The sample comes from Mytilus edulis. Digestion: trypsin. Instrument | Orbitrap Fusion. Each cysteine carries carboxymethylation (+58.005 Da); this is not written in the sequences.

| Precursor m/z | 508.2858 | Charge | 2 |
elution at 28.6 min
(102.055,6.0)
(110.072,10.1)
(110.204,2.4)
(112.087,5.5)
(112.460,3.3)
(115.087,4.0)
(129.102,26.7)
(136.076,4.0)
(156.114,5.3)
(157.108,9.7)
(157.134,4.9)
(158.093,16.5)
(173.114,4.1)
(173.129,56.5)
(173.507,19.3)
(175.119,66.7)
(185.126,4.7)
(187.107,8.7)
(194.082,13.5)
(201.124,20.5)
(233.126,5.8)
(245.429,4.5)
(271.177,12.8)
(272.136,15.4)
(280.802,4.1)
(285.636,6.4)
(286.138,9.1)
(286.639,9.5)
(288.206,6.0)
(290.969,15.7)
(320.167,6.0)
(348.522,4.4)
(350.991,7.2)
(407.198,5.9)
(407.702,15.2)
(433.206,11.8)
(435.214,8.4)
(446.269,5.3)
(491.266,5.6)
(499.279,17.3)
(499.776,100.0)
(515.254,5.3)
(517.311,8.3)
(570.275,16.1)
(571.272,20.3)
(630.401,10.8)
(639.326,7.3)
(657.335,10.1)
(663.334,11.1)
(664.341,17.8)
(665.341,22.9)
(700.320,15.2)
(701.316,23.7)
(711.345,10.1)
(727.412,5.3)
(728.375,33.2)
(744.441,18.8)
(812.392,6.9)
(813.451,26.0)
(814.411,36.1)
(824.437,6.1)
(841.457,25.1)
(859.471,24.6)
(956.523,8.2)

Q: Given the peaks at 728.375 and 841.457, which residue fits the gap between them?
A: Spacing 113.082 -> leucine or isoleucine (L/I), residue mass 113.084.

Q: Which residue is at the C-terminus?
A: Arginine, symbol R.

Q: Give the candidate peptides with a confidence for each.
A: RDNLASALR (99%)

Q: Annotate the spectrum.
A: 112.09 -> Imm-R-NH3, 157.11 -> y1-H2O, 158.09 -> y1-NH3, 175.12 -> y1, 271.18 -> y2-NH3, 272.14 -> b2, 288.21 -> y2, 320.17 -> b6-H2O++, 446.27 -> y4, 499.28 -> precursor-H2O++, 499.78 -> precursor-NH3++, 517.31 -> y5, 630.40 -> y6, 639.33 -> b6-H2O, 657.34 -> b6, 711.35 -> b7-NH3, 727.41 -> y7-NH3, 728.38 -> b7, 744.44 -> y7, 824.44 -> b8-NH3, 841.46 -> b8, 859.47 -> y8